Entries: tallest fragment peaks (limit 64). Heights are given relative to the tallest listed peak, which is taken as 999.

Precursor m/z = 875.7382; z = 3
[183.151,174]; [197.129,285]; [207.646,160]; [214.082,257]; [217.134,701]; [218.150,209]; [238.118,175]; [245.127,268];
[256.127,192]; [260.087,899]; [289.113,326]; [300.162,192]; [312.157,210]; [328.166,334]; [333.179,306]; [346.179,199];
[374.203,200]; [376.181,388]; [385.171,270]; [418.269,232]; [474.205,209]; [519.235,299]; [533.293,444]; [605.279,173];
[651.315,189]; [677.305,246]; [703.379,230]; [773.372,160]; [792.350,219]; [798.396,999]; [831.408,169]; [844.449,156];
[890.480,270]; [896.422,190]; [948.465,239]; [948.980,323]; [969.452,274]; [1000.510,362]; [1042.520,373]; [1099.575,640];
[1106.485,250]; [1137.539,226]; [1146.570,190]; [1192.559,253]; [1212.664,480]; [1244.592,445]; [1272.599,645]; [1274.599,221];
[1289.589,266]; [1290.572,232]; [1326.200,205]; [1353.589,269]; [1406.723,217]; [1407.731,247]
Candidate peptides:
- FRPSYFPFTEPSAEIDM(ox)AFGN(deam)GK (0.60)
- anything else (0.40)
Ion assignments:
798.40  b6
1272.60  b10
376.18  y4
1042.52  b8
328.17  internal PFT-H2O
969.45  y9
385.17  internal EPSA
1353.59  y13
677.31  y13^2+
792.35  y15^2+
346.18  internal PFT
256.13  internal PSA
651.32  b5
238.12  internal PSA-H2O

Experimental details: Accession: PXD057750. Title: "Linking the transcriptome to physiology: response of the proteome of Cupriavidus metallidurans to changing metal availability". Taxon: Cupriavidus metallidurans CH34. Experimental condition: medium: Tris-buffered mineral salt medium with sodium gluconate. Enzyme: trypsin. For these measurements the instrument was Orbitrap Exploris 480 and fragmentation was done by HCD.